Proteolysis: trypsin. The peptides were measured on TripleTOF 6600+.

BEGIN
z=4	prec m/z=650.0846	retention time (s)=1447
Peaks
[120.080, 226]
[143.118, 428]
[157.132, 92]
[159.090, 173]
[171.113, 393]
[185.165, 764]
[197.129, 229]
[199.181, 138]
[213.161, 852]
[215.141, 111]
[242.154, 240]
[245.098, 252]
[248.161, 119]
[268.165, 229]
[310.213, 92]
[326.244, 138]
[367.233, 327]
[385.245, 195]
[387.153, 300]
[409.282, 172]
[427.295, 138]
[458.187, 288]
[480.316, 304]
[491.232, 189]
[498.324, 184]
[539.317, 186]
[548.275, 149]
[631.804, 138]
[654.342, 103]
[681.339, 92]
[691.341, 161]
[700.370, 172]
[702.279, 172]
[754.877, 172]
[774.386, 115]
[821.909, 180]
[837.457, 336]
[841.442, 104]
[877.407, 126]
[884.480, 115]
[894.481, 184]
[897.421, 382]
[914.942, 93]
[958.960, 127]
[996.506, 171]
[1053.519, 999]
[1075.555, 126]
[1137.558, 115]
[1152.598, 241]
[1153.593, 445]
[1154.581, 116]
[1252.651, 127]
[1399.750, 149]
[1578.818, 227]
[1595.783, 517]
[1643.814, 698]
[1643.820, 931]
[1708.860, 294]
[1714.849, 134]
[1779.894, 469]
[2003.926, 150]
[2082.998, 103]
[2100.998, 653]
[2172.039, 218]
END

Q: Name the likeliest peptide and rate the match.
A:
1) VIITAPSSDAPM[Oxidation]FVVGVNEDKYTK (99%)

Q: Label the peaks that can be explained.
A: 1053.519 -> y9 | 213.161 -> b2 | 185.165 -> a2 | 897.421 -> y7 | 480.316 -> b5-H2O | 387.153 -> internal-PSSD | 458.187 -> internal-VNED | 1152.598 -> y10 | 1578.818 -> y14-CH4SO | 120.080 -> imm(F) | 491.232 -> internal-PM[Oxidation]FV | 539.317 -> y4 | 498.324 -> b5 | 821.909 -> y14(2+) | 409.282 -> b4-H2O | 996.506 -> y8 | 691.341 -> y12-NH3(2+) | 548.275 -> y14(3+) | 427.295 -> b4 | 326.244 -> b3 | 248.161 -> y2 | 884.480 -> b9 | 2082.998 -> y19-NH3 | 654.342 -> y5 | 914.942 -> y16(2+)

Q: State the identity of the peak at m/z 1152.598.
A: m/z 1152.598 = y10; the last 10 residues (VGVNEDKYTK), charge 1+.

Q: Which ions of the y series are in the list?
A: y2, y4, y5, y7, y8, y9, y10, y14 and y16.